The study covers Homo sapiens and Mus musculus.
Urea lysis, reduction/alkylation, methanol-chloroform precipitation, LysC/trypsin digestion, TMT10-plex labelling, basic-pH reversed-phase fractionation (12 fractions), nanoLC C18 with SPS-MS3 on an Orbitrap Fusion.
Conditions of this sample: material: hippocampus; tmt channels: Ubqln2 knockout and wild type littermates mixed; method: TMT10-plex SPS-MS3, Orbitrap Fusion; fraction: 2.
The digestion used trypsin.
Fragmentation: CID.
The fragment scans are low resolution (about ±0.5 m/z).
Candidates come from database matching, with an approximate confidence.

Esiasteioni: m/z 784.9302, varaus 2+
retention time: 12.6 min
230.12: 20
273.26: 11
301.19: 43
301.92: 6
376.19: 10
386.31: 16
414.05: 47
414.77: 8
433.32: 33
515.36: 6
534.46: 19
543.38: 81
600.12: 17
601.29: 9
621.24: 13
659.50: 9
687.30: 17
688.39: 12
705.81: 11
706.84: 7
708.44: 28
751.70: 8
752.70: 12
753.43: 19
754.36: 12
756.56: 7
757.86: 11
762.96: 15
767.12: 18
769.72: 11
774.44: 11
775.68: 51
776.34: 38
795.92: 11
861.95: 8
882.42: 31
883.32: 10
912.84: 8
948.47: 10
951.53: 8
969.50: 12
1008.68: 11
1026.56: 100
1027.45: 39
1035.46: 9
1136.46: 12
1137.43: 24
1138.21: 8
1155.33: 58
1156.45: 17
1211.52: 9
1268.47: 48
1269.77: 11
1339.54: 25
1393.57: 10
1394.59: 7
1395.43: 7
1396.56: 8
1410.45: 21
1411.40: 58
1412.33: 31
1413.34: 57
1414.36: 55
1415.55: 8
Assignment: [+229.1629]-AIEGSSSSSTGK[+229.1629]
Conf.: 0.99
Backbone bonds with an ion: 11 of 11
Protein match: Ribosomal biogenesis protein LAS1L (Las1l, A2BE28)
Measured neutral mass: 1567.846 Da
Explained peaks:
376.19  y1
433.32  y2
534.46  y3
621.24  y4
708.44  y5
882.42  y7
969.50  y8
1026.56  y9
1155.33  y10
1268.47  y11
301.19  b1
414.05  b2
543.38  b3
600.12  b4
687.30  b5
774.44  b6
948.47  b8
1035.46  b9
1136.46  b10
951.53  y8-H2O
756.56  b6-H2O
273.26  a1
386.31  a2
515.36  a3
659.50  a5
775.68  parent-H2O 2+
601.29  b4 iso1
883.32  y7 iso1
1027.45  y9 iso1
1156.45  y10 iso1